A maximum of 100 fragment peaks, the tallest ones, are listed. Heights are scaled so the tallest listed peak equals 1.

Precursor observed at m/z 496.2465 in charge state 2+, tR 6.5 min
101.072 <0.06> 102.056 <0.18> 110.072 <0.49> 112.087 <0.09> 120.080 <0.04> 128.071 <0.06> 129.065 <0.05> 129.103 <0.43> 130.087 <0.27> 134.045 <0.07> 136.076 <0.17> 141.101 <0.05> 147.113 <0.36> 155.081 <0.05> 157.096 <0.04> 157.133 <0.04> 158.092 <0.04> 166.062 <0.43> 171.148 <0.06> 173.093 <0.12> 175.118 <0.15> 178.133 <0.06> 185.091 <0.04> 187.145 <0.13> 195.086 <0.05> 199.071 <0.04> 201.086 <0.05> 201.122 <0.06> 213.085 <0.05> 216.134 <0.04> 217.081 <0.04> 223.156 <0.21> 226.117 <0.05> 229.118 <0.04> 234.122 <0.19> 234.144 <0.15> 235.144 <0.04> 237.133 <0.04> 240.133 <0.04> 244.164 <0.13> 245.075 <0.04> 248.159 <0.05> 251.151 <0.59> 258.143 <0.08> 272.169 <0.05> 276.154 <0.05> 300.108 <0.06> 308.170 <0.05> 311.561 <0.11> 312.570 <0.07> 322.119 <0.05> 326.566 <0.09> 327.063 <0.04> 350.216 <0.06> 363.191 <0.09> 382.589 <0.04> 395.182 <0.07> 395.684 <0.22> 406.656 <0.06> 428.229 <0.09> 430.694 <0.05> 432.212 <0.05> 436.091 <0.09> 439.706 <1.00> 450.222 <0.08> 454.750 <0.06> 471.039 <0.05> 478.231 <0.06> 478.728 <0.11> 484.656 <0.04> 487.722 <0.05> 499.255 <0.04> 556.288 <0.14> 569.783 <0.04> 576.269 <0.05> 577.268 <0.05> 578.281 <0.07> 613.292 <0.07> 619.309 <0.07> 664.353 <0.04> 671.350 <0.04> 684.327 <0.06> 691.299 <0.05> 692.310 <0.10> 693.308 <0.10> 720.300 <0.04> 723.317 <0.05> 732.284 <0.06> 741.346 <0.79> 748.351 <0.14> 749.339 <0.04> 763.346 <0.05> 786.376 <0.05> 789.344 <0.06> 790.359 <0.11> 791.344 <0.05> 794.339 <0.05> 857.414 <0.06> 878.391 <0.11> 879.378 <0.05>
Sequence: IHGAYSSEK
Posterior probability: 0.99
Elemental formula: C43H66N12O15
Matched intensity: 50%
Protein match: Guanine nucleotide-binding protein-like 1 (GNL1, P36915)
Fragment annotation:
439.706  y8++
741.346  y7
251.151  b2
110.072  immonium H
129.103  y1-H2O
147.113  y1
130.087  y1-NH3
223.156  a2
102.056  immonium E
136.076  immonium Y
878.391  y8
363.191  y3
258.143  y2-H2O
450.222  y4
613.292  y5
101.072  internal GA-CO
684.327  y6
276.154  y2
430.694  y8-H2O++
308.170  b3
723.317  y7-H2O
432.212  y4-H2O
129.065  internal GA
199.071  internal SE-H2O
217.081  internal SE

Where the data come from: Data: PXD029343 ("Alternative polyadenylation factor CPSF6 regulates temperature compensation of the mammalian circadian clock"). Sample origin: Homo sapiens. Sample details: strain: U-2 OS; material: cells. Protein cleavage by trypsin. Instrument used: Q Exactive HF. Fragmentation used: HCD.